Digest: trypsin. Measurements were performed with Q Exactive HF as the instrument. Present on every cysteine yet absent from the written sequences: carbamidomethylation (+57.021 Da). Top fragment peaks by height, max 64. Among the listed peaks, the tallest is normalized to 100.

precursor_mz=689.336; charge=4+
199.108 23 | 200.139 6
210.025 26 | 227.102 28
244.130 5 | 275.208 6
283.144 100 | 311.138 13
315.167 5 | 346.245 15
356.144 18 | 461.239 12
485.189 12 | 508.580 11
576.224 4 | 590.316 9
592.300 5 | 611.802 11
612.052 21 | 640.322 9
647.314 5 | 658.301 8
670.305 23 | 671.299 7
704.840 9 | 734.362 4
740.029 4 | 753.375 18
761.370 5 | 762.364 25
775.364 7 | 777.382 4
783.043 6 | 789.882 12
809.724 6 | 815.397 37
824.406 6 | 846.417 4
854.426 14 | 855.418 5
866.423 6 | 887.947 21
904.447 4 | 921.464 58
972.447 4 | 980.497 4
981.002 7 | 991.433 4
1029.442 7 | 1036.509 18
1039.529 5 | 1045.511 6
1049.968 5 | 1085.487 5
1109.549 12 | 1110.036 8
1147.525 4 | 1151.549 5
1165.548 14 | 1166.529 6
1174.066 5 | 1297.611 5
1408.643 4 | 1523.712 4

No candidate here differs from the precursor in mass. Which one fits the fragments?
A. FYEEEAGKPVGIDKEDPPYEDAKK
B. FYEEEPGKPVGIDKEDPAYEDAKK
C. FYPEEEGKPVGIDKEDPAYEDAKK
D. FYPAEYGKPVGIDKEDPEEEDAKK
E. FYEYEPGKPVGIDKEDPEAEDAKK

C fits best.

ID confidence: confident
Peak assignments:
  199.11 int(PE-CO)
  200.14 int(AK)
  227.10 int(PE)
  244.13 int(DK)
  275.21 y2
  283.14 a2
  311.14 b2
  315.17 int(EGK)
  346.25 y3
  356.14 int(PEE)
  461.24 y8++
  485.19 int(PEEE)
  590.32 y5
  592.30 y16+++
  611.80 y22++++
  612.05 y22++++ M+1
  647.31 y11++
  670.31 int(PEEEGK)
  704.84 y12++
  740.03 y20+++
  753.38 y6
  761.37 y13++
  783.04 y21+++
  789.88 y14++
  815.40 y22+++
  824.41 y7
  887.95 y16++
  904.45 y8-NH3
  921.46 y8
  980.50 y18++
  981.00 y18++ M+1
  1036.51 y9
  1109.55 y20++
  1147.53 b20++
  1165.55 y10
  1174.07 y21++
  1408.64 y12